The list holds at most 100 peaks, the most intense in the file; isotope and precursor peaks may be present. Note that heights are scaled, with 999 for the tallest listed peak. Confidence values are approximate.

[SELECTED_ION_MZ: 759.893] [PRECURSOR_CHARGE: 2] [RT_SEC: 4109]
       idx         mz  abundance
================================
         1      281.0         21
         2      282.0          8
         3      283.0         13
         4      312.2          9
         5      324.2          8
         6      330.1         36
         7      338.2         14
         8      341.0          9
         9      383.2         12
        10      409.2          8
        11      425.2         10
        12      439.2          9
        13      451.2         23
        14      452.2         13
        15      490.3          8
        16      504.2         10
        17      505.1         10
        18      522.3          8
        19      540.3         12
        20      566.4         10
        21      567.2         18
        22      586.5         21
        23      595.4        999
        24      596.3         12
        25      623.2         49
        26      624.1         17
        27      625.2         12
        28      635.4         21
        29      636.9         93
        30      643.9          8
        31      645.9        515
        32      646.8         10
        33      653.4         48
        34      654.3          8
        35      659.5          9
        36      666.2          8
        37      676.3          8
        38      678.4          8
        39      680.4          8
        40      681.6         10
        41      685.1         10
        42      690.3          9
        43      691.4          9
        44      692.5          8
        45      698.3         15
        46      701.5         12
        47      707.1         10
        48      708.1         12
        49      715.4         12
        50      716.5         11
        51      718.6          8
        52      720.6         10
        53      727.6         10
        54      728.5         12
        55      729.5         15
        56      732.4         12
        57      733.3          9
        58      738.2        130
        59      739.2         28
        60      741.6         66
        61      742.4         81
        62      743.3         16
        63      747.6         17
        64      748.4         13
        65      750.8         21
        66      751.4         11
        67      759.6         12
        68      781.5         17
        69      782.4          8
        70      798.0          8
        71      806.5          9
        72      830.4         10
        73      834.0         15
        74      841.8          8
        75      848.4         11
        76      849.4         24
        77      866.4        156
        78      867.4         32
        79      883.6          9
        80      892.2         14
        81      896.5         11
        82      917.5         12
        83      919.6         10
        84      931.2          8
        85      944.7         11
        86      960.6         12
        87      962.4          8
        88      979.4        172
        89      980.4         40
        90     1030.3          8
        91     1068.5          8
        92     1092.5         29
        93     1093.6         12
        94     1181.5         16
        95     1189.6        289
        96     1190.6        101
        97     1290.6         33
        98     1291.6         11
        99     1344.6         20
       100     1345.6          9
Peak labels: y3 +LYR (451.2); y5 +GD (623.2); y6 +D (738.2); y7 +Q (866.4); y8 +L (979.4); y9 +I (1092.5); y10 +P (1189.6); y10++ (595.4); y11 +T (1290.6); y11++ (645.9); b3 +DIT (330.1); b6 +PIL (653.4); b12 (1344.6); y7-NH3 (849.4); y11-H2O++ (636.9); b6-H2O (635.4); p-H2O++ (750.8); y5 13C (624.1); b6 13C (654.3); y6 13C (739.2); y7 13C (867.4); y8 13C (980.4); y9 13C (1093.6); y10 13C (1190.6); y11 13C (1291.6); b12 13C (1345.6)
Proposed peptides:
* DITPILQDGDLYR (99%)
Monoisotopic mass: 1517.7726 Da
Share of listed intensity explained: 76%
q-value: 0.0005
Precursor neutral mass: 1517.771 Da
Order not fixed by the main ion series: D1-I2, G9-D10, L11-Y12

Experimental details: Digestion enzyme: trypsin. Acquisition: CID on LTQ Orbitrap Velos. Fragment masses are of low resolution, good to about 0.5 m/z.